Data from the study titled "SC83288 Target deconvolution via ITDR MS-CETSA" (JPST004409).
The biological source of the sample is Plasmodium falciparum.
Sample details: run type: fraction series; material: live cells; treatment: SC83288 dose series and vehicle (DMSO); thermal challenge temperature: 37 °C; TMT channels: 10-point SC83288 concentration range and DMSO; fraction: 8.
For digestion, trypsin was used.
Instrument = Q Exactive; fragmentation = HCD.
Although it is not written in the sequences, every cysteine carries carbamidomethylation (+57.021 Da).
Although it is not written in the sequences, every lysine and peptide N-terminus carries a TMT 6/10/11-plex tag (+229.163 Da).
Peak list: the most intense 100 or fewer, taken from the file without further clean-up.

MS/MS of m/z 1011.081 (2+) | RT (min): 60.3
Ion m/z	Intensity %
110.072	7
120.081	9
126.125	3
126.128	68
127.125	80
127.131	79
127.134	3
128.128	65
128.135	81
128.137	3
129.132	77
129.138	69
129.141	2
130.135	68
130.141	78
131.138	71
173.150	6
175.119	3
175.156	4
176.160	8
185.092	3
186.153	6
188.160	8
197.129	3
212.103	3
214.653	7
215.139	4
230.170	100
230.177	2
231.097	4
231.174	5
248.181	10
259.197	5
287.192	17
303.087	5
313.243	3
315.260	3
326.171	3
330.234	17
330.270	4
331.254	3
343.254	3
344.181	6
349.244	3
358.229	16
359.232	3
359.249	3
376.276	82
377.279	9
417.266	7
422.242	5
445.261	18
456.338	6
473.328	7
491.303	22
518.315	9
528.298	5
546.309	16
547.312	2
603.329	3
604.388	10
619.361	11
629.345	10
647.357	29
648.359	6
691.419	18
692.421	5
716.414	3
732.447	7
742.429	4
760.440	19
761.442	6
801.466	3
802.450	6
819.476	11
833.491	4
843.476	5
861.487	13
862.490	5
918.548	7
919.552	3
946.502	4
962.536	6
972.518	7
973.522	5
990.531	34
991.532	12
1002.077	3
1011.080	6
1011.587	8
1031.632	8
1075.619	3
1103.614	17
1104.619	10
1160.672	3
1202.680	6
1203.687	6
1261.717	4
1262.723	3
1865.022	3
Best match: GASTTLTELVQSIDK, 0.99
Mods: only the fixed ones
Matched intensity: 92%
From protein: Cofilin/actin-depolymerizing factor homolog 1 (PFE0165w, Q8I467)
Residues: 42-56
Organism: Plasmodium falciparum
Precursor neutral mass: 2020.147 Da
Order taken from the database: none
Peak identities: cleaved tag (230.170); y1 (376.276); tag reporter (128.135); tag reporter (127.125); tag reporter (127.131); tag reporter (130.141); tag reporter (129.132); tag reporter (131.138); tag reporter (129.138); tag reporter (126.128); tag reporter (130.135); tag reporter (128.128); b8 (990.531); b5 (647.357); y2 (491.303); b6 (760.440); y4 (691.419); b3 (445.261); a2 (330.234); b9 (1103.614); b1 (287.192); b2 (358.229); b4 (546.309); b7 (861.487); b8 iso1 (991.532); y5 (819.476); a5 (619.361); b9 iso1 (1104.619); b5-H2O (629.345); y3 (604.388); y1 iso1 (377.279); a4 (518.315); prec++ iso1 (1011.587); y7 (1031.632); a3 (417.266); a6 (732.447); y6 (918.548); b8-H2O (972.518); b10 (1202.680); y5-NH3 (802.450); a8 (962.536); b5 iso1 (648.359); int. LTE (344.181); b6 iso1 (761.442); b10 iso1 (1203.687); prec++ (1011.080); cleaved tag iso1 (231.174); b7 iso1 (862.490); b7-H2O (843.476); a1 (259.197); b8-H2O iso1 (973.522); y4 iso1 (692.421); b4-H2O (528.298); int. TE (231.097); a7 (833.491); y9 (1261.717); b6-H2O (742.429); int. TL (215.139); b2 iso1 (359.232); y8 (1160.672); tag reporter (128.137); y6 iso1 (919.552); tag reporter (126.125); y9 iso1 (1262.723); a9 (1075.619); tag reporter (127.134); int. TL-H2O (197.129); prec-H2O++ (1002.077); y1-NH3 (359.249); y5-H2O (801.466); int. LTE-H2O (326.171); b4 iso1 (547.312); tag reporter (129.141)